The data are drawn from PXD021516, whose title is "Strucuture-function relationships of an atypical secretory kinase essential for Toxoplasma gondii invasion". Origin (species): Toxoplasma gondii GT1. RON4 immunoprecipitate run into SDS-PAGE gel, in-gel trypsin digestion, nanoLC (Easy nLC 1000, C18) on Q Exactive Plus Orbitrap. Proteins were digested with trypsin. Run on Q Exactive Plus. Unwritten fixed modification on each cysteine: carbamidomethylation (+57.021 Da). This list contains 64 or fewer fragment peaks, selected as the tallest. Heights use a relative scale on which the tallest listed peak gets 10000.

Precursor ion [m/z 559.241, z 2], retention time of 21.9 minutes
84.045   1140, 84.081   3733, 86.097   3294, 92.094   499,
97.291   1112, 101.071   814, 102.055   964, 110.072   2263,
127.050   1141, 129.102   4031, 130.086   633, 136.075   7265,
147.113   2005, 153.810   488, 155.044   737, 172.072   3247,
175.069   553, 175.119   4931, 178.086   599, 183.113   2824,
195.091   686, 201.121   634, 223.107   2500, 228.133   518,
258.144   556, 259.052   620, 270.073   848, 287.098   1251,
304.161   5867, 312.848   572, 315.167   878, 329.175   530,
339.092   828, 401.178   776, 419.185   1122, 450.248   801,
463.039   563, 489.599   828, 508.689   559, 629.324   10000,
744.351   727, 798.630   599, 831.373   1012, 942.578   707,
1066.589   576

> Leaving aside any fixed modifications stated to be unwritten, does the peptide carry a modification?
No modifications to list.

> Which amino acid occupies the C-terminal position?
R = arginine.

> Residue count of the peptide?
10 residues long.

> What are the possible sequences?
GNDSDPIDER - 99%

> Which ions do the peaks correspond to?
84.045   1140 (Imm-E-H2O), 84.081   3733 (?), 86.097   3294 (Imm-L/I), 92.094   499 (?),
97.291   1112 (?), 101.071   814 (?), 102.055   964 (Imm-E), 110.072   2263 (?),
127.050   1141 (?), 129.102   4031 (?), 130.086   633 (?), 136.075   7265 (?),
147.113   2005 (?), 153.810   488 (?), 155.044   737 (b2-NH3), 172.072   3247 (b2),
175.069   553 (?), 175.119   4931 (y1), 178.086   599 (?), 183.113   2824 (?),
195.091   686 (?), 201.121   634 (?), 223.107   2500 (?), 228.133   518 (?),
258.144   556 (?), 259.052   620 (?), 270.073   848 (b3-NH3), 287.098   1251 (b3),
304.161   5867 (y2), 312.848   572 (?), 315.167   878 (y5++), 329.175   530 (?),
339.092   828 (?), 401.178   776 (y3-H2O), 419.185   1122 (y3), 450.248   801 (?),
463.039   563 (?), 489.599   828 (?), 508.689   559 (?), 629.324   10000 (y5),
744.351   727 (y6), 798.630   599 (?), 831.373   1012 (?), 942.578   707 (?),
1066.589   576 (?)

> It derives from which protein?
RNA recognition motif-containing protein (TGGT1_304760, S7W2V6), residues 167 to 176.

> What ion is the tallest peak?
Peak at m/z 629.324, assigned y5: the last 5 residues (PIDER), charge 1+.

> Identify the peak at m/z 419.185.
m/z 419.185, ion y3, the last 3 residues (DER), charge 1+.

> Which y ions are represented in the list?
y1, y2, y3, y5 and y6.